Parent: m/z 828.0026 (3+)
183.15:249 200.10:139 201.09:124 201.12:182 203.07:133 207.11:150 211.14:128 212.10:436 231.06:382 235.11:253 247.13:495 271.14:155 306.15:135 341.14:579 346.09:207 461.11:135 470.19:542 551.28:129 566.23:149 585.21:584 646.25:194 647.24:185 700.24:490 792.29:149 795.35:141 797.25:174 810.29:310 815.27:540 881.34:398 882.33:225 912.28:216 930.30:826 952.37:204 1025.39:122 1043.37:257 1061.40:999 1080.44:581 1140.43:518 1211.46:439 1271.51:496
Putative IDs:
1) YAAEMN[Deamidated]EAAQMPLPNEEDDDDL - 0.85
2) anything else - 0.15
Elemental formula: C102H152N24O44S2 | Mass error: +1.0 ppm | Backbone bonds with an ion: 10 of 21 | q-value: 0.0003 | Organism: Sordaria macrospora | Measured neutral mass: 2480.986 Da | Residues the ladder does not order: Y1-A2, E4-M5, N6-E7, P12-L13, P14-D20, D21-L22
Fragment matches:
247.13 y2
1061.40 y9
1271.51 y11
235.11 b2
306.15 b3
566.23 b5
810.29 b7
881.34 b8
952.37 b9
1080.44 b10
1211.46 b11
1043.37 y9-H2O
792.29 b7-H2O
207.11 a2
271.14 int. AAQ
341.14 int. PNE
346.09 int. DDD
461.11 int. DDDD
470.19 int. PNEE
551.28 int. PLPNE
585.21 int. PNEED
700.24 int. PNEEDD

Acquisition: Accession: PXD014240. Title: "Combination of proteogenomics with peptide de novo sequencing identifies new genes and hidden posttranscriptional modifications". Biological source: Sordaria macrospora. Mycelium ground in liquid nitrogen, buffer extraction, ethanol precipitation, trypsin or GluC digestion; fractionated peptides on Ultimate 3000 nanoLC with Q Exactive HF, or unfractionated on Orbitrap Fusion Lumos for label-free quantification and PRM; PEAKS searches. Experimental condition: strain: R19027 (wild type); genotype: wild type; genome: PRJNA391581; material: mycelium; time: 7 days; medium: BMM liquid medium; method: trypsin digestion, pH 8. Proteins were cut into peptides with trypsin.